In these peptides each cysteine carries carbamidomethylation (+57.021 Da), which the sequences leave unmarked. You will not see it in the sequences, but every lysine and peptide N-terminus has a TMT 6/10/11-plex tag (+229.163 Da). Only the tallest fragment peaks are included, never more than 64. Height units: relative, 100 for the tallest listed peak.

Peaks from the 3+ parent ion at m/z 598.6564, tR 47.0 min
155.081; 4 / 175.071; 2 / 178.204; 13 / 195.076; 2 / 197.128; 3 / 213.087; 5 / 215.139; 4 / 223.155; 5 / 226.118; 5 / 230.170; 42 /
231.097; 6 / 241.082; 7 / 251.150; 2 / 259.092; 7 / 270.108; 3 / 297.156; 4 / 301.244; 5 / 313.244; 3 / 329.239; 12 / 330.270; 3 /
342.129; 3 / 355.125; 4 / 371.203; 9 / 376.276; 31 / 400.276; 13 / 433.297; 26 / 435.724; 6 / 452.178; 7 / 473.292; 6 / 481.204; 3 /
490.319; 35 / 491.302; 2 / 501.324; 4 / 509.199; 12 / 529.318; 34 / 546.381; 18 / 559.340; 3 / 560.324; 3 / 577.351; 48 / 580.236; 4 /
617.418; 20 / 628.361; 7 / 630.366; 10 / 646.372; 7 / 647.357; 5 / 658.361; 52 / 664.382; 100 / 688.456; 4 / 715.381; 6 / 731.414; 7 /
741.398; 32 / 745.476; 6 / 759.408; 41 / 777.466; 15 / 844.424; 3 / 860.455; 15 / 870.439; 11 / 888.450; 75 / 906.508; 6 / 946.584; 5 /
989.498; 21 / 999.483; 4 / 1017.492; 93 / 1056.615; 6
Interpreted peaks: 376.276 = y1+ +K, 490.319 = y2+ +N, 577.351 = y3+ +S, 664.382 = y4+ +S, 777.466 = y5+ +I, 906.508 = y6+ +E, 329.239 = b1+ +V, 400.276 = b2+ +A, 529.318 = b3+ +E, 658.361 = b4+ +E, 759.408 = b5+ +T, 888.450 = b6+ +E, 1017.492 = b7+ +E, 473.292 = y2-NH3+, 559.340 = y3-H2O+, 560.324 = y3-NH3+, 646.372 = y4-H2O+, 647.357 = y4-NH3+, 741.398 = b5-H2O+, 870.439 = b6-H2O+, 999.483 = b7-H2O+, 301.244 = a1+, 501.324 = a3+, 630.366 = a4+, 731.414 = a5+, 860.455 = a6+, 989.498 = a7+, 175.071 = internal SS, 213.087 = internal ET-H2O, 231.097 = internal ET, 241.082 = internal EE-H2O, 259.092 = internal EE, 230.170 = tag ion
Peptide call: VAEETEEISSNK (almost certain, 99%)
Modifications: only the fixed ones
Intensity explained: 79%
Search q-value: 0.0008
Protein: Craniofacial development protein 1 (Cfdp1, O88271)
Organism: Mus musculus
Order not shown by the fragments: none

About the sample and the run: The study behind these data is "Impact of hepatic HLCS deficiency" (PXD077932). Derived from Mus musculus. Experimental condition: run type: fraction series; material: liver; genotype: Hlcs floxed; time: 24 h fasted; tmt mix: eGFP-injected control and iCre-injected Hlcs liver knockout; fraction: 12. The protease here was trypsin. Instrument = Orbitrap Fusion Lumos; fragmentation = HCD.